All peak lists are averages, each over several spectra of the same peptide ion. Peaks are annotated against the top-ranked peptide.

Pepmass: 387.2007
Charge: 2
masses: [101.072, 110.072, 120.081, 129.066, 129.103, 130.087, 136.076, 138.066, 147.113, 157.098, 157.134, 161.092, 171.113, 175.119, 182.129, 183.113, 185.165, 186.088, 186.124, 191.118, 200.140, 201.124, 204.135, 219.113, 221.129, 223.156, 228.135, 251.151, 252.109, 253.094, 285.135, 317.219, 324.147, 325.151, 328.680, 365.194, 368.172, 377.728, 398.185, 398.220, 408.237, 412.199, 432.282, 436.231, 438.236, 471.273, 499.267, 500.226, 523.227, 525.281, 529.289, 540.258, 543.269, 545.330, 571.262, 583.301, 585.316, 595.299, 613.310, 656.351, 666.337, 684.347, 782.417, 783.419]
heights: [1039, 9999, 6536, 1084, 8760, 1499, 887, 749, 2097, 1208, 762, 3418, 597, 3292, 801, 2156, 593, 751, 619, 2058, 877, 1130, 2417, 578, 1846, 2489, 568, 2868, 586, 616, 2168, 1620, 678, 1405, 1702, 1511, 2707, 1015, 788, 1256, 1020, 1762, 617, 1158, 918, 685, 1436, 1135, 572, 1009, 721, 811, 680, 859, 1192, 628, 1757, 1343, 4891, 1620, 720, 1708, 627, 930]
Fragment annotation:
ion	m/z
y2 +AA	161.092
y6	525.281
b4	499.267
b6 +GG	613.310
b7 +A	684.347
b3-H2O	368.172
b6-H2O	595.299
b7-H2O	666.337
a2	221.129
a4	471.273
a6	585.316
a7	656.351
int GGA	186.088
int IGG	228.135
int HIGG	365.194
int FHI	398.220
imm(H)	110.072
imm(F)	120.081
Call: TFHIGGAA
Conf.: 99%
Mods: none
Theoretical neutral mass: 772.3868 Da
Protein match: DNA-directed RNA polymerase subunit beta' (rpoC, P0A8T7)
Taxon: Escherichia coli
Stretches of unproven order: T1-F2, H3-I4

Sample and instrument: The sample was obtained from Escherichia coli. Fragmented by HCD.